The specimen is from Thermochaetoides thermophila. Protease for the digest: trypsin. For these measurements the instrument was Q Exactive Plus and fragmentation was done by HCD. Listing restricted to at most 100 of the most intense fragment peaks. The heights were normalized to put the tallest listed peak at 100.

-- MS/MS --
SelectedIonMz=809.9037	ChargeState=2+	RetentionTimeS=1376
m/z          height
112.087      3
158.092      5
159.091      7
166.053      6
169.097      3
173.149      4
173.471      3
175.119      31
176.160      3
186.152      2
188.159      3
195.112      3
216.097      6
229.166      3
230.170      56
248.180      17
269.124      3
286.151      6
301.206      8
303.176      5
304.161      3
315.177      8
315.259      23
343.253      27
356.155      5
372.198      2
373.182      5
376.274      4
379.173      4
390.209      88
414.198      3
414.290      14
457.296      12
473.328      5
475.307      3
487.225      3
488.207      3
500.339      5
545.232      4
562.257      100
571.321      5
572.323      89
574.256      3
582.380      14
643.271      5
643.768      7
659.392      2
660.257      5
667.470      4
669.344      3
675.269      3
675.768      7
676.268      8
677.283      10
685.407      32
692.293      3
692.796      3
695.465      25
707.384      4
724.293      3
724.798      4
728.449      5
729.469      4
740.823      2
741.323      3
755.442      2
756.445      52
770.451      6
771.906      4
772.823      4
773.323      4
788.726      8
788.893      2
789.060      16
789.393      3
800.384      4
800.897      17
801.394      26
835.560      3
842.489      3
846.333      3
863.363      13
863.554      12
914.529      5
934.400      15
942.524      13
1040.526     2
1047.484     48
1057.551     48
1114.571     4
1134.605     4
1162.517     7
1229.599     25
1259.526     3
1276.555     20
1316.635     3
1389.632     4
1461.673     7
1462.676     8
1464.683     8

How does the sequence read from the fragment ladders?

Precursor m/z = 809.9037, charge = 2+, neutral mass = 1617.793 Da.

In the y series, reading runs from the C-terminus and begins at water plus a proton (19.018):
y1 175.119: +156.101 = R
y2 303.176: +128.057 = Q
y3 390.209: +87.033 = S
y5 562.257: +172.048 = perhaps D + G (order unknown)
y6 677.283: +115.026 = D
y7 863.363: +186.080 = W
y8 934.400: +71.037 = A
y9 1047.484: +113.084 = L/I
y10 1162.517: +115.033 = D
y11 1276.555: +114.038 = N
The whole peptide (MH+) lies 342.25 above the last y ion, matching L/I with the terminal +229.16

b ions read from the N-terminal end; the starting point is a proton (1.007):
b1 343.253: +342.246 = L/I with the terminal +229.16
b2 457.296: +114.043 = N
b3 572.323: +115.027 = D
b4 685.407: +113.084 = L/I
b5 756.445: +71.038 = A
b6 942.524: +186.079 = W
b7 1057.551: +115.027 = D
b8 1114.571: +57.020 = G
b9 1229.599: +115.028 = D
b10 1316.635: +87.036 = S
From the final b ion to the full peptide (MH+, water subtracted): 284.15 = perhaps Q + R (order unknown)

The match is the peptide [TMT6plex]-INDLAWDGDSQR. Its calculated mass is 1617.795 Da. The steps do not tell L from I, so the letters chosen there are not shown by the ladders.

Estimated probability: 99%
Peak annotations: immonium R-NH3 at 112.087 | y1-NH3 at 158.092 | immonium W at 159.091 | y1 at 175.119 | internal SQ at 216.097 | cleaved tag at 230.170 | y2-NH3 at 286.151 | y2 at 303.176 | a1 at 315.259 | b1 at 343.253 | y3-H2O at 372.198 | y3-NH3 at 373.182 | y3 at 390.209 | internal NDLA at 414.198 | b2 at 457.296 | y4-H2O at 487.225 | y4-NH3 at 488.207 | y5-NH3 at 545.232 | y5 at 562.257 | b3 at 572.323 | y6-NH3 at 660.257 | y6 at 677.283 | b4 at 685.407 | a5 at 728.449 | b5 at 756.445 | precursor-H2O++ at 800.897 | precursor-NH3++ at 801.394 | y7-NH3 at 846.333 | y7 at 863.363 | a6 at 914.529 | y8 at 934.400 | b6 at 942.524 | b7-NH3 at 1040.526 | y9 at 1047.484 | b7 at 1057.551 | b8 at 1114.571 | y10 at 1162.517 | b9 at 1229.599 | y11-NH3 at 1259.526 | y11 at 1276.555 | b10 at 1316.635